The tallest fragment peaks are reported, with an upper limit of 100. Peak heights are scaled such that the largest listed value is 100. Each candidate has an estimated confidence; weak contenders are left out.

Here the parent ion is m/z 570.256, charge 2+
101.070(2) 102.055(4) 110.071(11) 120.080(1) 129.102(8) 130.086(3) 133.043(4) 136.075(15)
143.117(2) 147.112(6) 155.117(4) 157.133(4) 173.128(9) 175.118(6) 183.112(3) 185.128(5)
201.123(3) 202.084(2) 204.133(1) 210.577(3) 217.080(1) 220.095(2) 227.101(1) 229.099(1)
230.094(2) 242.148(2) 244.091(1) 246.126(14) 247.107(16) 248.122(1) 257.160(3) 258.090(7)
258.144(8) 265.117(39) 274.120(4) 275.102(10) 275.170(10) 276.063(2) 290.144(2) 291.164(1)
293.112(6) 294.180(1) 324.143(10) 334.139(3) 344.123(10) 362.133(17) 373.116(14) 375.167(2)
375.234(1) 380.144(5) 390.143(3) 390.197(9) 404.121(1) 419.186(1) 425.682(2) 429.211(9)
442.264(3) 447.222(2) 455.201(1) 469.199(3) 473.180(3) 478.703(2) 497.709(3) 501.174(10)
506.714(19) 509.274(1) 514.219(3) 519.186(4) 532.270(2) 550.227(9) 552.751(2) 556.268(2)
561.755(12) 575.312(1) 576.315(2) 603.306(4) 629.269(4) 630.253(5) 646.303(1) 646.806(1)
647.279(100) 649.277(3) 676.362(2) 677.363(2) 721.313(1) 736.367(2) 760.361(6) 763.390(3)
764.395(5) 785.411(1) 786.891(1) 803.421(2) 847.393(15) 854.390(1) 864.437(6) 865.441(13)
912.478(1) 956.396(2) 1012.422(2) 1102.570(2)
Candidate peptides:
1) EYSLPC[Carbamidomethyl]DQK 0.99
Monoisotopic mass: 1138.4965 Da
Intensity explained: 60%
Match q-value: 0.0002
Measured neutral mass: 1138.497 Da
Order not fixed by the main ion series: E1-Y2
Peaks accounted for: y5 = 647.279; a2 = 265.117; b3-H2O = 362.133; y7 = 847.393; imm. Y = 136.075; int PC[Carbamidomethyl]D = 373.116; y2 = 275.170; b2-H2O = 275.102; int PC[Carbamidomethyl]DQ = 501.174; y5²⁺ = 324.143; int SL-CO = 173.128; y4 = 550.227; y3 = 390.197; y2-NH3 = 258.144; y1-H2O = 129.102; int PC[Carbamidomethyl] = 258.090; b2 = 293.112; y1 = 147.112; y6 = 760.361; b3 = 380.144; y5-NH3 = 630.253; y5-H2O = 629.269; a1 = 102.055; imm. C(cam) = 133.043; y2-H2O = 257.160; y1-NH3 = 130.086; int SL = 201.123; int SL-H2O = 183.112; int PC[Carbamidomethyl]-CO = 230.094; imm. Q = 101.070; int C[Carbamidomethyl]D = 276.063; int C[Carbamidomethyl]DQ = 404.121; int DQ = 244.091

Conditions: The sample derives from Actinia fragacea. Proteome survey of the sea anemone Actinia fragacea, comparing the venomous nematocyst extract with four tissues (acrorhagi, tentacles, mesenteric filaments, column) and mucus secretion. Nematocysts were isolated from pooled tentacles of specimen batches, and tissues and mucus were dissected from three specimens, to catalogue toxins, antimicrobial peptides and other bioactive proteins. Proteins were digested with trypsin. The experiment used Q Exactive HF as its mass spectrometer.